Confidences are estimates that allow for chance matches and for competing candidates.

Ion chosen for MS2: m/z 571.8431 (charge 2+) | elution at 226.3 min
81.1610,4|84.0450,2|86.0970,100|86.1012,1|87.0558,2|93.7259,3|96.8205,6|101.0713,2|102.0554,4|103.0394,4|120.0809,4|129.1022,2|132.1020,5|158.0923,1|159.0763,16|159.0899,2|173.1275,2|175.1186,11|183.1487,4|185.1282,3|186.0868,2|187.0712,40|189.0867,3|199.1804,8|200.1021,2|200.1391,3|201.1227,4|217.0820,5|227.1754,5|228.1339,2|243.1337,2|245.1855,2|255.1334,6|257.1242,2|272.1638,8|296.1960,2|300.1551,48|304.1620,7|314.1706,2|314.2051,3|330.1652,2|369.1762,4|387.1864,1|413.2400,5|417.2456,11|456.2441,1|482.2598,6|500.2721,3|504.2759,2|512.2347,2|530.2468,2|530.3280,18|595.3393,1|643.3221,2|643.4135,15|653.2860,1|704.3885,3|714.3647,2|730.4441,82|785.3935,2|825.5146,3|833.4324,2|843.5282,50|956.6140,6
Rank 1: DALLSLLLER
Probability correct: 0.99
Other contenders: nothing close
Modifications: none
Elemental formula: C51H91N13O16
Error: +0.9 ppm
Matched intensity: 83%
Cleavages seen: 8 of 9
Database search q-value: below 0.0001
Order not shown by the fragments: D1-A2
Annotated peaks: Imm-E-H2O 84.0450, Imm-L/I 86.0970, Imm-E 102.0554, y1-NH3 158.0923, a2 159.0763, int. LS-CO 173.1275, y1 175.1186, int. AL 185.1282, b2 187.0712, int. LL-CO 199.1804, int. LS 201.1227, int. LL 227.1754, int. LE 243.1337, a3 272.1638, int. LLS-H2O 296.1960, b3 300.1551, y2 304.1620, int. LLS 314.2051, b4 413.2400, y3 417.2456, b5-H2O 482.2598, b5 500.2721, y4 530.3280, b6-H2O 595.3393, y5 643.4135, y6 730.4441, y7-H2O 825.5146, y7 843.5282, y8 956.6140

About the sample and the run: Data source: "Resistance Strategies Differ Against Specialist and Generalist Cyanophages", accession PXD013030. Recorded for this sample: organism: Synechococcus; treatment: cyanophage infection. Digested with trypsin. Mass spectrometer Q Exactive, fragmentation HCD.